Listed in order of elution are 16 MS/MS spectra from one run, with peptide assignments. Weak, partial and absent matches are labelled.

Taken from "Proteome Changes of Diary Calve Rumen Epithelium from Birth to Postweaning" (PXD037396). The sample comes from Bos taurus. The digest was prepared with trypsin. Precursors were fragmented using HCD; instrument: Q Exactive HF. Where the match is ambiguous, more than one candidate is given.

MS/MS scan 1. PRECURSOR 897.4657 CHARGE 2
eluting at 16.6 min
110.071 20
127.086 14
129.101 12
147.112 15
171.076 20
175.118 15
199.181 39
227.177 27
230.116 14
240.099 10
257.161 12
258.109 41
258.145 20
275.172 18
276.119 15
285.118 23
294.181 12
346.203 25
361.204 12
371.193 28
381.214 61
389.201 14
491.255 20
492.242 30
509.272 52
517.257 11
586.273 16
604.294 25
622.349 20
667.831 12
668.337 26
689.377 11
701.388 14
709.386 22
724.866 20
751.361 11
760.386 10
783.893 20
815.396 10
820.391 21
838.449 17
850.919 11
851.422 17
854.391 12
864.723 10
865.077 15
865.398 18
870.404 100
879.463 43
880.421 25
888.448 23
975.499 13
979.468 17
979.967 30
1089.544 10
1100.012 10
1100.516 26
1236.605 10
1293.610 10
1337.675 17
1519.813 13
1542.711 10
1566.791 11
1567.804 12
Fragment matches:
110.071	imm. H
129.101	y1-H2O
147.112	y1
199.181	a2
227.177	b2
257.161	y2-H2O
258.145	y2-NH3
275.172	y2
346.203	y3
604.294	b10++
668.337	b11++
701.388	y6
724.866	b12++
760.386	b13++
815.396	b14-H2O++
838.449	y7
888.448	p-H2O++
975.499	y8
1089.544	y9
1236.605	y10
1337.675	y11
Interpretation: LITQ(deam)TFNHHNQLAQK [0.70]; or LITQTFNHHNQLAQK at M+1 [0.15]; or something else [0.15]
The extra dalton could be deamidation or an isotope peak.

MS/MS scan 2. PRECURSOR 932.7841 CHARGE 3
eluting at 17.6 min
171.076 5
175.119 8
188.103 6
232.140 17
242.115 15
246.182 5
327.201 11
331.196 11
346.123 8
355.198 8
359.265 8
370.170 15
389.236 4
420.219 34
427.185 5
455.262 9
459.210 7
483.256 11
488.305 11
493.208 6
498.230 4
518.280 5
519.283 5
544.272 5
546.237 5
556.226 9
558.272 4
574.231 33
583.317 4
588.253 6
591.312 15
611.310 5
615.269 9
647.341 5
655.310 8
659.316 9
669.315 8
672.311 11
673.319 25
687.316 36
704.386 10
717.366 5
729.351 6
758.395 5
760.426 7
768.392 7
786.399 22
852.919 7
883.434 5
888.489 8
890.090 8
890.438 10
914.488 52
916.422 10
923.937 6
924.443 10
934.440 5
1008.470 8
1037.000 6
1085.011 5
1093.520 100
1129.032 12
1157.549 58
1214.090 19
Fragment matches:
175.119	y1
242.115	b3
355.198	int P(ox)GAI
370.170	b5
455.262	a6
483.256	b6
583.317	a8
611.310	b8
717.366	y16++
924.443	y21++
1008.470	y23++
1037.000	y24++
1085.011	y25-NH3++
1093.520	y25++
1129.032	y26++
1157.549	y27++
1214.090	y28++
Interpretation: GAP(ox)GAIGAP(ox)GPAGANGDRGEAGP(ox)AGPAGPAGPR [0.15]; or GAP(ox)GAIGAP(ox)GPAGANGDRGEAGPAGPAGP(ox)AGPR [0.10]; or GAP(ox)GAIGAP(ox)GPAGANGDRGEAGPAGP(ox)AGPAGPR [0.10]; or GAP(ox)GAIGAP(ox)GPAGANGDRGEAGPAGPAGPAGP(ox)R [0.10]; or something else [0.55]
Positional isomers that this scan does not fully resolve.

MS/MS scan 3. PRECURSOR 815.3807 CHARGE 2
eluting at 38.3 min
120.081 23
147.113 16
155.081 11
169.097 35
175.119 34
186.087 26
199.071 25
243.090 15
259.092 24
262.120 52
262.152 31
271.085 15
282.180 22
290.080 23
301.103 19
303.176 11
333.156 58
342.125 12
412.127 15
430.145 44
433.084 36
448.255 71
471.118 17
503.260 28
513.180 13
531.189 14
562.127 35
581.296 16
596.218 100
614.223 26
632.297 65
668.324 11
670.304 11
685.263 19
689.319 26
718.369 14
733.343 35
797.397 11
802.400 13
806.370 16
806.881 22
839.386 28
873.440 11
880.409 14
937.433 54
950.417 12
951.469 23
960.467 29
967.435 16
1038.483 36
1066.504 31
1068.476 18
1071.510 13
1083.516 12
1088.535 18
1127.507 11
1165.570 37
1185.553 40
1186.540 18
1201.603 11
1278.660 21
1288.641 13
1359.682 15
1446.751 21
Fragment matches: nothing assigned
Interpretation: no reliable match

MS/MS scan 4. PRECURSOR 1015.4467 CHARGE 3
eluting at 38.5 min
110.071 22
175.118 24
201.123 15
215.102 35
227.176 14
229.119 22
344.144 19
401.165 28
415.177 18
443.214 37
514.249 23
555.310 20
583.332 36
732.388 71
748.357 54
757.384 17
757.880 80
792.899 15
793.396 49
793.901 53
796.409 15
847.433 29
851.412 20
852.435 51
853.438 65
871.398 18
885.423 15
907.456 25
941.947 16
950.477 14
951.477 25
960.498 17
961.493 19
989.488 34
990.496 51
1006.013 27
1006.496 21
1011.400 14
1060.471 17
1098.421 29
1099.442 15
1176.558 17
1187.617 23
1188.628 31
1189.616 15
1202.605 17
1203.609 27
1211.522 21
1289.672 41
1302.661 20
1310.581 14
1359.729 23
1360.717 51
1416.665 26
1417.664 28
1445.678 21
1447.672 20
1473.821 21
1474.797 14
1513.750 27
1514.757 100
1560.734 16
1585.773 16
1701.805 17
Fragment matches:
175.118	y1
201.123	b2
748.357	y8
847.433	y9
960.498	y10
961.493	y10 isotope
1416.665	y14
1417.664	y14 isotope
1560.734	y16
Interpretation: SIAQSSDGNM(ox)GSEAMGSPDEDLVGADVSSGR at M+2 [0.30]; or SIAQSSDGNMGSEAM(ox)GSPDEDLVGADVSSGR at M+2 [0.25]; or something else [0.45]
Positional isomers that this scan does not fully resolve.

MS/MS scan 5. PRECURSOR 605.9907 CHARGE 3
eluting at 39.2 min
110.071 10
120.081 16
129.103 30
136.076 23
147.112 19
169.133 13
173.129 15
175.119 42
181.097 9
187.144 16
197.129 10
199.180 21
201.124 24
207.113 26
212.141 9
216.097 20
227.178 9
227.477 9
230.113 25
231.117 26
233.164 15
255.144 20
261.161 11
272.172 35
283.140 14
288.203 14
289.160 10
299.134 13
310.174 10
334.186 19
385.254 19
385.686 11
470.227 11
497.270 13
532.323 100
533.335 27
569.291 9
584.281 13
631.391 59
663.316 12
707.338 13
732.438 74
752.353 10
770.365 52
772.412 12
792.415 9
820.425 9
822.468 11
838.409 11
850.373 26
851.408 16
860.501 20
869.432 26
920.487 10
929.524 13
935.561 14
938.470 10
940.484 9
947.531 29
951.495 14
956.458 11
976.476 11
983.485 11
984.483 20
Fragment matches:
120.081	imm. F
169.133	int PV-CO
173.129	int VT-CO
175.119	y1
197.129	int PV
201.124	int VT
216.097	int SQ
230.113	int QT
233.164	int FL-CO
255.144	y2-NH3
261.161	int FL
272.172	y2
283.140	b3-H2O
385.254	y3
385.686	b8++
470.227	b10-NH3++
497.270	b5
532.323	y4
569.291	int PVTDGV
584.281	b12-H2O++
631.391	y5
732.438	y6
752.353	b8-H2O
770.365	b8
860.501	y7
869.432	b9
929.524	y8-H2O
947.531	y8
956.458	b10
Interpretation: N(deam)GKPVTDGVSQTVFLPR [0.98]
Elemental formula: C80H130N22O26

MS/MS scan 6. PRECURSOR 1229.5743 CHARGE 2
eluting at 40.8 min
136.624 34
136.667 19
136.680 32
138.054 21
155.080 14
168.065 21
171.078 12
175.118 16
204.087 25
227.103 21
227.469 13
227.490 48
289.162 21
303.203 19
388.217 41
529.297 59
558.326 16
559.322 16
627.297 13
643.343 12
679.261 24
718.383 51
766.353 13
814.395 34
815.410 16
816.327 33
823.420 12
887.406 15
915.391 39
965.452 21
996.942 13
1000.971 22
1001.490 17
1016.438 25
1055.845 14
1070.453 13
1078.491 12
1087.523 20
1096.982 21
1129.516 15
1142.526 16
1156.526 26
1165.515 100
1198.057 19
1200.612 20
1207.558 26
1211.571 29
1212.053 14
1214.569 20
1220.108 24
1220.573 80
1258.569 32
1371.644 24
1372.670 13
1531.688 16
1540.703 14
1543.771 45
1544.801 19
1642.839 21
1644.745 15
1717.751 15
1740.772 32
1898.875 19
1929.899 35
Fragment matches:
227.103	int PE
303.203	y3
529.297	y5
643.343	y6
679.261	b6
766.353	b13++
814.395	y8
816.327	b7
915.391	b8
965.452	b17++
1016.438	b9
1078.491	b19++
1087.523	y10
1129.516	b10
1156.526	b21++
1200.612	y11
1220.573	p-H2O++
1258.569	b11
1371.644	b12
1531.688	b13
1543.771	y14
1642.839	y15
1644.745	b14
1929.899	b17
Interpretation: PYESSDHVTLELC(cam)IGNNPEVGK [0.98]
Elemental formula: C105H164N28O38S

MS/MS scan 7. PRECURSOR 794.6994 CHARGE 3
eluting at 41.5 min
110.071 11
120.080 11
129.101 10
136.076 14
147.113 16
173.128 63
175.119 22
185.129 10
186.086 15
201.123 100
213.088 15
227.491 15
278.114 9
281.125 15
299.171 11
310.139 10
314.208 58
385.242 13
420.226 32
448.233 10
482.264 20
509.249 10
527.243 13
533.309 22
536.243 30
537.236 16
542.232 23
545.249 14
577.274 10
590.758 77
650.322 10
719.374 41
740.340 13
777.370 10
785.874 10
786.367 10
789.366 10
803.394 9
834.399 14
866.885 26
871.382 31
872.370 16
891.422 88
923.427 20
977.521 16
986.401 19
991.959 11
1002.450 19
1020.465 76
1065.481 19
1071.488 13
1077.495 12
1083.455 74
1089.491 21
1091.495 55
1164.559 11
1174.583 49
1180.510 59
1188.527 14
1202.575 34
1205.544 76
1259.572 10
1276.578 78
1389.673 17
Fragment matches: nothing assigned
Interpretation: unidentified

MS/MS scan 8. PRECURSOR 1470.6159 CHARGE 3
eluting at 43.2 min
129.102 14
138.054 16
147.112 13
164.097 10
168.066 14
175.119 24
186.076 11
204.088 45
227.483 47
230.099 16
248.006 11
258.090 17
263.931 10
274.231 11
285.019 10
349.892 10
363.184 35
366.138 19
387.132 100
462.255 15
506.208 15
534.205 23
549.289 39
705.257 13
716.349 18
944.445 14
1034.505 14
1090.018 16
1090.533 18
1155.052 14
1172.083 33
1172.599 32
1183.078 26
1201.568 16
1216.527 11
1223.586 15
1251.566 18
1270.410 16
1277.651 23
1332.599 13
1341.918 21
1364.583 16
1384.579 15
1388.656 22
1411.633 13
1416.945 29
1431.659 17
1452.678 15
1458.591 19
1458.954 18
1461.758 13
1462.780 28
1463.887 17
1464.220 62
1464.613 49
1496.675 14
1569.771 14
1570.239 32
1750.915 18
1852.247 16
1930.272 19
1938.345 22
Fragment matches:
129.102	y1-H2O
147.112	y1
230.099	a2
258.090	b2
363.184	y3
387.132	b3
462.255	y4
506.208	a4
534.205	b4
549.289	y5
705.257	b6
1090.018	y20++
1251.566	y23++
1277.651	y11
1431.659	y26++
1461.758	y13
Interpretation: C(cam)PEFGNC(cam)C(cam)EDFESLC(cam)GHEGFSHSSDAITKEELQSVSEK at M+3 [0.90]
Elemental formula: C182H272N50O70S4

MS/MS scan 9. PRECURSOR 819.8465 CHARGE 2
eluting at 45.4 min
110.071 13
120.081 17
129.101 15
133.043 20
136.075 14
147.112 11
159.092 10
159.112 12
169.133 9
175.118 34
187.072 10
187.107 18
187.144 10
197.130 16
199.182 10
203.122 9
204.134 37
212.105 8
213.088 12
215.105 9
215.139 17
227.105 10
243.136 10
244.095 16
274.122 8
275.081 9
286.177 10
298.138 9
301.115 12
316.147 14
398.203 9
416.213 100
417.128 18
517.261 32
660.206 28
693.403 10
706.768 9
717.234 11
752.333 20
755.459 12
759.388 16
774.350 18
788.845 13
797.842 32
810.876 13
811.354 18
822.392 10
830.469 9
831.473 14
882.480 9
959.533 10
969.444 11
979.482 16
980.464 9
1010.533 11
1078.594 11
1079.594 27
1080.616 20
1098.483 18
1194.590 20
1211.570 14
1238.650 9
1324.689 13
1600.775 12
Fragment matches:
129.101	y1-H2O
133.043	a1
136.075	imm. Y
147.112	y1
187.107	y2-NH3
204.134	y2
274.122	b2
398.203	y4-H2O
416.213	y4
517.261	y5
660.206	b5
717.234	b6
759.388	y7
979.482	y9
Interpretation: C(cam)LC(cam)N(-nh3)EGYELTPDGK [0.70]; or something else [0.30]

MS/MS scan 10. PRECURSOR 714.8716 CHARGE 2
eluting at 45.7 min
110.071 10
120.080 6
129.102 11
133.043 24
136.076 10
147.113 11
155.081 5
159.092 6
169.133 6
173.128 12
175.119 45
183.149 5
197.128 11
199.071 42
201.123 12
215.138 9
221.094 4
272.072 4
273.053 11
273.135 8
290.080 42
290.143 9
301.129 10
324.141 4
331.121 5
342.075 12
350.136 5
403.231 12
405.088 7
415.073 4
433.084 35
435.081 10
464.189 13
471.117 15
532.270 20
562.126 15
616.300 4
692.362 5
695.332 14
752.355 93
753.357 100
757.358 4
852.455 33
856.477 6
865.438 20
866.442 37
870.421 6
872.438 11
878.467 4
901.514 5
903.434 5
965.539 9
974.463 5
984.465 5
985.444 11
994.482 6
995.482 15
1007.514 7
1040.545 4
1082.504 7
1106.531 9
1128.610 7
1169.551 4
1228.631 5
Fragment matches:
129.102	y1-H2O
133.043	imm. C(cam)
147.113	y1
173.128	a2
201.123	b2
757.358	y6
870.421	y7
1040.545	y9
1082.504	b10
1169.551	b11
1228.631	y11
Interpretation: LSSTGLIC(cam)IDSLK with a sodium ion in place of a proton (+21.982 Da) (unlocalised) [0.40]; or something else [0.60]

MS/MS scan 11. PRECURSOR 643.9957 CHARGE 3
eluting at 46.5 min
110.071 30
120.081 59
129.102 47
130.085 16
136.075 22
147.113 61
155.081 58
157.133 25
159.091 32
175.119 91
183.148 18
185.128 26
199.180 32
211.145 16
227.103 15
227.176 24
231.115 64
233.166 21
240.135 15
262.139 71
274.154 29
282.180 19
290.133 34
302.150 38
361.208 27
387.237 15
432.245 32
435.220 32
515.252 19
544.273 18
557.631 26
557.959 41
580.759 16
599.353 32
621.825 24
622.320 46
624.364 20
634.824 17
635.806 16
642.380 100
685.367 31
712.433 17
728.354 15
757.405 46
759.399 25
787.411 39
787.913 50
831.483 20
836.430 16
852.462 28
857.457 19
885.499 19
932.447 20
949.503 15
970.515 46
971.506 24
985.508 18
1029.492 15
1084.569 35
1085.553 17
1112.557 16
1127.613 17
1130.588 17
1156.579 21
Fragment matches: nothing assigned
Interpretation: unidentified

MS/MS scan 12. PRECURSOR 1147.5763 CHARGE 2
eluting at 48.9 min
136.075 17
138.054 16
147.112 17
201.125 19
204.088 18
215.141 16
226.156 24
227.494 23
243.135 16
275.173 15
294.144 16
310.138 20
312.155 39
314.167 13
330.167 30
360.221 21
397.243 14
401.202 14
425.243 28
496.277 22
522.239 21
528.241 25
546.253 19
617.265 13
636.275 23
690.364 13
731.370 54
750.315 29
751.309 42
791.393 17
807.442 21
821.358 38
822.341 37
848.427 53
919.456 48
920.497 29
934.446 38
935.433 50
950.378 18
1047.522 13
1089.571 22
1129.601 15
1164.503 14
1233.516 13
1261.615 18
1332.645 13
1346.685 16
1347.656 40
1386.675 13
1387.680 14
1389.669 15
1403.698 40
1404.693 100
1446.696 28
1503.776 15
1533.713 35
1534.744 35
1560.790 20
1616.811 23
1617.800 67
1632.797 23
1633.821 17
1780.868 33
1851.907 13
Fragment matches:
136.075	imm. Y
147.112	y1
201.125	int LS
215.141	a2
243.135	b2
275.173	y2
312.155	b3-H2O
330.167	b3
425.243	b4-H2O
496.277	b5-H2O
522.239	y4
636.275	y5
751.309	y6
791.393	b8
822.341	y7
935.433	y8
1347.656	y12
1386.675	y13-H2O
1387.680	y13-NH3
1404.693	y13
1503.776	y14
1560.790	y15
1617.800	y16
1780.868	y17
1851.907	y18
Interpretation: ELSIAYGGVGPTTILAN(deam)NSC(cam)QK [0.80]; or ELSIAYGGVGPTTILANN(deam)SC(cam)QK [0.10]
Positional isomers that this scan does not fully resolve.

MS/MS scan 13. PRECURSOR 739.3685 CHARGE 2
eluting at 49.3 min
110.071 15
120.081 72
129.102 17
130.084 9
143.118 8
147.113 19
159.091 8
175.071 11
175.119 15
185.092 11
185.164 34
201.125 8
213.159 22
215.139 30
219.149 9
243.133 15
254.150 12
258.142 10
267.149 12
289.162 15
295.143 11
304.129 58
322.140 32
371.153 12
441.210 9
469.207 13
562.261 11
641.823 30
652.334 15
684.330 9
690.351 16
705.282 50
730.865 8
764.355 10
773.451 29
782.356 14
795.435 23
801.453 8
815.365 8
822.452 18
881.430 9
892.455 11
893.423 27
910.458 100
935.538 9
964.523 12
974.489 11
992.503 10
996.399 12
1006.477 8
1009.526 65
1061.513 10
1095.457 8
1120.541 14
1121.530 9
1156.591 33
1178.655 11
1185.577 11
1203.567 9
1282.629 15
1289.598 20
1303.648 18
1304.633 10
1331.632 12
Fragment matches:
120.081	imm. F
129.102	y1-H2O
130.084	y1-NH3
147.113	y1
175.071	b2
258.142	y2-NH3
304.129	b3-H2O
322.140	b3
652.334	y10++
730.865	p-NH3++
815.365	b7
1156.591	y9
1185.577	b10-H2O
1203.567	b10
1303.648	y10
1331.632	b11
Interpretation: SSFKDIDQLFQK with a sodium ion in place of a proton (+21.982 Da); the site is not settled [0.40]; or something else [0.60]

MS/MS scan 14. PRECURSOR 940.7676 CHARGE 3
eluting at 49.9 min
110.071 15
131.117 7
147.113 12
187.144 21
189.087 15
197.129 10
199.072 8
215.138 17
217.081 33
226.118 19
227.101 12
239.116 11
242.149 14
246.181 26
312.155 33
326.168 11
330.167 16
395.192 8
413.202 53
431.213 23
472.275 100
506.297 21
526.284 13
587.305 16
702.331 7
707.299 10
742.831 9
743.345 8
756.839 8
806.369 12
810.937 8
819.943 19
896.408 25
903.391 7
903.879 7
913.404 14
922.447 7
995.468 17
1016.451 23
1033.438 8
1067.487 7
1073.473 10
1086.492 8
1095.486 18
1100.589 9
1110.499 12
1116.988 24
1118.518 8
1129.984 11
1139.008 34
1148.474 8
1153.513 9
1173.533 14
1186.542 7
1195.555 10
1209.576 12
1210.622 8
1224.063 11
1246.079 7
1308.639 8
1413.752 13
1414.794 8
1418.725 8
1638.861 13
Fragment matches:
110.071	imm. H
147.113	y1
187.144	int TL-CO
189.087	a2
197.129	int TL-H2O
199.072	b2-H2O
215.138	int TL
217.081	b2
227.101	int PE
246.181	y2
312.155	b3-H2O
326.168	int PEV
330.167	b3
413.202	b4-H2O
431.213	b4
472.275	y4
526.284	b5-H2O
587.305	y5
702.331	y6
896.408	y8
995.468	y9
1016.451	y18++
1086.492	y20-H2O++
1095.486	y20++
1110.499	y10
1129.984	y21-H2O++
1139.008	y21++
1186.542	y22-H2O++
1195.555	y22++
1209.576	y11
1246.079	y23++
1308.639	y12
Interpretation: DTLTISGTPEVTC(cam)VVVDVGHDDPEVK with a calcium ion in place of two protons (+37.947 Da); the site is not settled [0.90]

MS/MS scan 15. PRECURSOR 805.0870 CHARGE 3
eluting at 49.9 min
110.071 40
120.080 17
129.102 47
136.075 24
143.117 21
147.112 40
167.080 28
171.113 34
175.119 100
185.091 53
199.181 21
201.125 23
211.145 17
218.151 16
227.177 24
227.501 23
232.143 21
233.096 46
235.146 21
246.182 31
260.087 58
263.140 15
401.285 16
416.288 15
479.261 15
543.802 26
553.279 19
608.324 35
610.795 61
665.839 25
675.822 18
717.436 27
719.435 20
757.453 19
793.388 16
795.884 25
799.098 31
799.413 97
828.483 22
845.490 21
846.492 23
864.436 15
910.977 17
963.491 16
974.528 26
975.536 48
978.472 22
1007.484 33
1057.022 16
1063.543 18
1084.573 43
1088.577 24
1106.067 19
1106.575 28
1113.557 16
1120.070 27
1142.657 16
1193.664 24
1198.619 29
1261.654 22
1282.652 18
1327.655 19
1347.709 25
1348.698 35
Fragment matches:
110.071	imm. H
143.117	a2
171.113	b2
175.119	y1
401.285	y3
553.279	b10++
610.795	b11++
757.453	y7
793.388	b14++
799.098	p-H2O+++
799.413	p-NH3+++
828.483	y8
910.977	y16++
1057.022	y19-NH3++
1063.543	b20++
1113.557	y20-NH3++
1120.070	b21++
1193.664	y11
Interpretation: AVLSAEQLRDDEVHAGLGELLR with a sodium ion in place of a proton (+21.982 Da); the site is not settled [0.40]; or something else [0.60]

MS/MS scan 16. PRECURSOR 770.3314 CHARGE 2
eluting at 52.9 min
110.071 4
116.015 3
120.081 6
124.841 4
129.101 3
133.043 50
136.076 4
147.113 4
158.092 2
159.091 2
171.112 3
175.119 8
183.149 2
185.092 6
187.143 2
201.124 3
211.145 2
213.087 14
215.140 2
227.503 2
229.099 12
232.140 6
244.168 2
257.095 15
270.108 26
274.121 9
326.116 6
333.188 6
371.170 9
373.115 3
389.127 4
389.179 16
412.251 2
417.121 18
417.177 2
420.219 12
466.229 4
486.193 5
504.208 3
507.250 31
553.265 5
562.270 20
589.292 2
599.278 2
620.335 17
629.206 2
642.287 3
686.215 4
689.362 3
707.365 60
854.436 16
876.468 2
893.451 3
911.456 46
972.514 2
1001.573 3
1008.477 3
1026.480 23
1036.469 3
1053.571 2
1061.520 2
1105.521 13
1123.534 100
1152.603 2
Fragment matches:
116.015	a1
120.081	imm. F
133.043	imm. C(cam)
158.092	y1-NH3
175.119	y1
185.092	int PD-CO
201.124	int SL
213.087	int PD
229.099	a2
232.140	y2
257.095	b2
270.108	int PDG
274.121	int LC(cam)
333.188	y3
373.115	int C(cam)PD
389.127	a3
417.121	b3
417.177	int PDGF
420.219	y4
504.208	int PDGFS
507.250	y5
553.265	y11-H2O++
562.270	y11++
620.335	y6
629.206	b5
642.287	y12++
689.362	y7-H2O
707.365	y7
854.436	y8
893.451	y9-H2O
911.456	y9
1008.477	y10-H2O
1026.480	y10
1105.521	y11-H2O
1123.534	y11
Interpretation: C(pyrocam)LC(cam)PDGFSLSSTGR [0.75]; or something else [0.25]